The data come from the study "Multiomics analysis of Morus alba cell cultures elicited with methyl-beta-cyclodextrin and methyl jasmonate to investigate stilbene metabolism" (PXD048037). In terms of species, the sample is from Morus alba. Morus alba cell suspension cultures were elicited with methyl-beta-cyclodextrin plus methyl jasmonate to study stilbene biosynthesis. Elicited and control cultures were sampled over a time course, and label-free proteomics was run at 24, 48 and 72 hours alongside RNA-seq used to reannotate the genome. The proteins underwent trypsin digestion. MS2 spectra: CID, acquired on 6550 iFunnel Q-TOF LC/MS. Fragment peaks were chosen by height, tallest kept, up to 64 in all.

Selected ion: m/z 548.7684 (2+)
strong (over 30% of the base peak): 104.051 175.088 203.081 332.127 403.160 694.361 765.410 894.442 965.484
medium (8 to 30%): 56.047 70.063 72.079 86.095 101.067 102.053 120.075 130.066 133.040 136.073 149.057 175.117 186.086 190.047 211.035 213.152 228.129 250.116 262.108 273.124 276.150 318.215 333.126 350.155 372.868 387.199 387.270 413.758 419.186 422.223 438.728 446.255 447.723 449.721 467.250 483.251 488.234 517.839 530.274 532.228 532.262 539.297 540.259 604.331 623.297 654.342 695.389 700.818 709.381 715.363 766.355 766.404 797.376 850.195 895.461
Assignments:
y1 +R 175.117
y3 +VL 387.270
y5 +FC(cam) 694.361
y6 +A 765.410
y7 +E 894.442
y7(2+) 447.723
y8 +A 965.484
y8(2+) 483.251
b2 +MA 203.081
b3 +E 332.127
b4 +A 403.160
y4-17 530.274
y7-18(2+) 438.728
b5-18 532.228
a2 175.088
precursor-17(2+) 540.259
internal AEAF 419.186
imm(V) 72.079
imm(L/I) 86.095
imm(E) 102.053
imm(M) 104.051
Peptide call: MAEAFC(cam)VLR (0.98)
Formula: C47H77N13O13S2
Mass error: +1.6 ppm
Explained intensity: 55%
Protein: Uncharacterized protein (L484_008392, W9SGS5)
Protein positions: 144-152
Measured neutral mass: 1095.522 Da